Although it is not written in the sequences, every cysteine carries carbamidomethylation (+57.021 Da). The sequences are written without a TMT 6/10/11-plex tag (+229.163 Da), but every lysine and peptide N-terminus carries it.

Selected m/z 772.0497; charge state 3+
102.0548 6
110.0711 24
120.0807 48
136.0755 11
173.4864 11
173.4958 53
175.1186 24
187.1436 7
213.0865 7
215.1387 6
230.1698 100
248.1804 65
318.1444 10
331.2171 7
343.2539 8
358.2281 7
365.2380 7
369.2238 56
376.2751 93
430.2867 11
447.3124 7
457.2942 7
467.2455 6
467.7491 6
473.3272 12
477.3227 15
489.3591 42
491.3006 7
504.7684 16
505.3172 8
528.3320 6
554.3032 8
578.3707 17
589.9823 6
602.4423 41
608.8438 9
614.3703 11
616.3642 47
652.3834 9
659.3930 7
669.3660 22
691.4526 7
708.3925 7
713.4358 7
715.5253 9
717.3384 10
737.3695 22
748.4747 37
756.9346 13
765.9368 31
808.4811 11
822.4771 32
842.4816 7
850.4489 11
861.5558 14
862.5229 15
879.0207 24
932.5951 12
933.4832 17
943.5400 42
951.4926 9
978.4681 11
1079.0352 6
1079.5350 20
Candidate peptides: {"YETNLTFVGCVGM(+15.99)LDPPR": 0.90}
Precursor mass error: -2.7 ppm; Matched intensity: 25%; Bonds covered: 5 of 17; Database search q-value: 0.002
Peak identities: 230.1698 tag ion; 369.2238 y3; 120.0807 Imm-F; 175.1186 y1; 737.3695 b4; 933.4832 b6-H2O; 136.0755 Imm-Y; 850.4489 b5; 951.4926 b6; 365.2380 a1; 102.0548 Imm-E

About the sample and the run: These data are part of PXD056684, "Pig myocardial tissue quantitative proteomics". The sample originates from Sus scrofa domesticus. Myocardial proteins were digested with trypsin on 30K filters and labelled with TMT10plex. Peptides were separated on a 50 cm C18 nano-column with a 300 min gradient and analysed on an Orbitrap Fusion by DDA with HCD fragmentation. Sample details: strain: Large White; material: myocardial tissue. The peptides result from digestion with trypsin. Mass spectrometer Orbitrap Fusion, fragmentation HCD.